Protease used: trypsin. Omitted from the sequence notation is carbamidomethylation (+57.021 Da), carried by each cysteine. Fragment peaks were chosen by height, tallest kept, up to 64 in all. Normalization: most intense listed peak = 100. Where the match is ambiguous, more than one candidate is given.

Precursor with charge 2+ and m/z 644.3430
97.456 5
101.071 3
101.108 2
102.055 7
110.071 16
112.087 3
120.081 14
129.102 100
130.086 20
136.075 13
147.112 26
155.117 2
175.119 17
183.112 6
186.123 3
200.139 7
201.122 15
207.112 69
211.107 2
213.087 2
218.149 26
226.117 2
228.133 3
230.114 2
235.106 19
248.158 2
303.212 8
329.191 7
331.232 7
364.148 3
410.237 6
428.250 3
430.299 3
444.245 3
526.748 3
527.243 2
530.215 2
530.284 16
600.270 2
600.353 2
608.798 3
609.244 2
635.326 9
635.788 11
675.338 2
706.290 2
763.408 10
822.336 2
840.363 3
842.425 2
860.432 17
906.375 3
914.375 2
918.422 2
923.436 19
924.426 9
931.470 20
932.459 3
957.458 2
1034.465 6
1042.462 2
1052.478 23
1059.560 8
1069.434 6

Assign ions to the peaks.
y1 +K (147.112), y2 +A (218.149), y3 +L (331.232), y4 +V (430.299), y8 (860.432), y9 +A (931.470), y10 +K (1059.560), y10^2 (530.284), b4 (428.250), b9 (957.458), y1-18 (129.102), y1-17 (130.086), y2-18 (200.139), y8-18 (842.425), b2-18 (211.107), b4-18 (410.237), b8-18 (840.363), a1 (102.055), a2 (201.122), precursor-18^2 (635.326), imm(K) (101.108)

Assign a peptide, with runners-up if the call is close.
* EVKAGEEDVLAK, 99%

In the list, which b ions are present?
b4 and b9.

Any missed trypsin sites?
Missed after K3; count 1.

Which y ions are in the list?
y1, y2, y3, y4, y8, y9 and y10.